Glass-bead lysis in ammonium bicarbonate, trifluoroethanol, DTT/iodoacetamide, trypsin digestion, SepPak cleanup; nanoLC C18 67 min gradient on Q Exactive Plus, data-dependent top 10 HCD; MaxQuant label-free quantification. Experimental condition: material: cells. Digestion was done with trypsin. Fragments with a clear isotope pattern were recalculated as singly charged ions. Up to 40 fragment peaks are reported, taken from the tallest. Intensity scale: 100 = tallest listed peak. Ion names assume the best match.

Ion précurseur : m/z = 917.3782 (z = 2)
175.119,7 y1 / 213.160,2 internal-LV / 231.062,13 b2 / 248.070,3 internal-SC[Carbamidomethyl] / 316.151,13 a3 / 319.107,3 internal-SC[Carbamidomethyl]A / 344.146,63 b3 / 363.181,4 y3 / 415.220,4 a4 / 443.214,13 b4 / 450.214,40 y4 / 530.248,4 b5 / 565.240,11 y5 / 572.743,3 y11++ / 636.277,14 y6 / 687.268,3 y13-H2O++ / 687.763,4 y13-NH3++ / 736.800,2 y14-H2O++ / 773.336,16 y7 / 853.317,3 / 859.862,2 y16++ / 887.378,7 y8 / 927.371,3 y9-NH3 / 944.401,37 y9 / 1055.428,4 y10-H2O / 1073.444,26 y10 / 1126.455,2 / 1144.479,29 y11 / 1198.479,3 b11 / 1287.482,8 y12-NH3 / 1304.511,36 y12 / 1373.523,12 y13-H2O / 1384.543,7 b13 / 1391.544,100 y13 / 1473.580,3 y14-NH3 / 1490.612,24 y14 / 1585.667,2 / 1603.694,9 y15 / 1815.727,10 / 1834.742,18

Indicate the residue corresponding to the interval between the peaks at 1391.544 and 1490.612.
Here the gap is 99.068, a match for valine (V) with its residue mass of 99.068.

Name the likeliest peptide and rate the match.
DDLVSC[Carbamidomethyl]AEGNHADSGMR (prob. 99%)

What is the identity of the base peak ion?
The ion y13 gives the peak at m/z 1391.544; it corresponds to the last 13 residues (SCAEGNHADSGMR), charge 1+.

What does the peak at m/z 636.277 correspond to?
mz=636.277; ion=y6; description=the last 6 residues (ADSGMR), charge 1+

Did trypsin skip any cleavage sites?
No site was missed.